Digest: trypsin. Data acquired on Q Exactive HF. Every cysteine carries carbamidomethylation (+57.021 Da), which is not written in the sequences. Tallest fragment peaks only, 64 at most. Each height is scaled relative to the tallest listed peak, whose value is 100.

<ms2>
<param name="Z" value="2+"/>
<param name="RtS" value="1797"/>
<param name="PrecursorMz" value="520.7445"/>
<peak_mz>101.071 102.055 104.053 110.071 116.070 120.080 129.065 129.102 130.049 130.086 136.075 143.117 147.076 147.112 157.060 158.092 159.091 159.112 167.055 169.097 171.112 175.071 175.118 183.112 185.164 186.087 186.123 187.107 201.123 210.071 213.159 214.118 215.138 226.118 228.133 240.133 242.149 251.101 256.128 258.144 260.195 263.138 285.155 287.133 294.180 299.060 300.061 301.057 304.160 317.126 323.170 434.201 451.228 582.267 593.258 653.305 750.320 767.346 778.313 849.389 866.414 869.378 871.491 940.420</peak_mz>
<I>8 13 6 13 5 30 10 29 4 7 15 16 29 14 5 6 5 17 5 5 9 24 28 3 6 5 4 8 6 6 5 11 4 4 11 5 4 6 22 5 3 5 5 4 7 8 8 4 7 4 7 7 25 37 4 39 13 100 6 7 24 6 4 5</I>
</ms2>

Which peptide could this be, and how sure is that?
1) SSVNAMFER (99%)

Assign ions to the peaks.
y6	767.35
y5	653.31
y4	582.27
imm. F	120.08
a2	147.08
y1	175.12
y3	451.23
b2	175.07
y7	866.41
b3-H2O	256.13
int(SV-CO)	159.11
y6-NH3	750.32
imm. E	102.06
int(VN)	214.12
int(SV)	187.11
y2	304.16
y3-NH3	434.20
y7-NH3	849.39
y1-NH3	158.09
imm. M	104.05
int(SV-H2O)	169.10
int(NA)	186.09
b2-H2O	157.06
int(VNA)	285.16
y2-NH3	287.13
int(VN-CO)	186.12
int(NAM)	317.13

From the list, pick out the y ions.
y1, y2, y3, y4, y5, y6 and y7.

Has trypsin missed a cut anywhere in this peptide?
Zero.

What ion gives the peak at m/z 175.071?
The ion b2 gives the peak at m/z 175.071; it corresponds to the first 2 residues (SS), charge 1+.